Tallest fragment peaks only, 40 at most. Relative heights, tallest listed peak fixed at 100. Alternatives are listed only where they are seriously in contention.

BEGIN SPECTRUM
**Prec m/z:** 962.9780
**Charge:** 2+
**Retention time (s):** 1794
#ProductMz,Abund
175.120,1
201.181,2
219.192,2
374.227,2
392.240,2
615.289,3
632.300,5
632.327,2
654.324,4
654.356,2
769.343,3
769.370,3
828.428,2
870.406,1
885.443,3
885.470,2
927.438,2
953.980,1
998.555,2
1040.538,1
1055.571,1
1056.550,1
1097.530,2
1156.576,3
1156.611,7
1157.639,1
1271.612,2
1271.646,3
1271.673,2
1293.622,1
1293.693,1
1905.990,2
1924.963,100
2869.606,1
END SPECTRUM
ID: (itraq8)-SFDDTGLGPVPSSWR
Conf.: 99%
Modified residues: an iTRAQ 8-plex tag on the N-terminus
Mass error: -11.4 ppm
Explained intensity: 24%
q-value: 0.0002
Source protein: Subtilisin-like protease SBT1.7 (Ahy_A07g033108, A0A445C891)
Position in protein: 150-164
Species: Arachis hypogaea
Neutral mass: 1923.941 Da
Order taken from the database: F2-D3, P9-V10, P11-W14
Fragment ions:
y_1: 175.120
y_5: 632.327
y_7: 828.428
y_8: 885.470
y_9: 998.555
y_10: 1055.571
y_11: 1156.611
y_12: 1271.646
b_1: 392.240
b_3: 654.356
b_4: 769.370
b_5: 870.406
b_6: 927.438
b_7: 1040.538
b_8: 1097.530
b_10: 1293.693
y_5-NH3: 615.289
prec-H2O²⁺: 953.980
internal PVPSSW: 654.324

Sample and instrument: Sample from Arachis hypogaea. The protease here was trypsin. Spectrometer: TripleTOF 5600.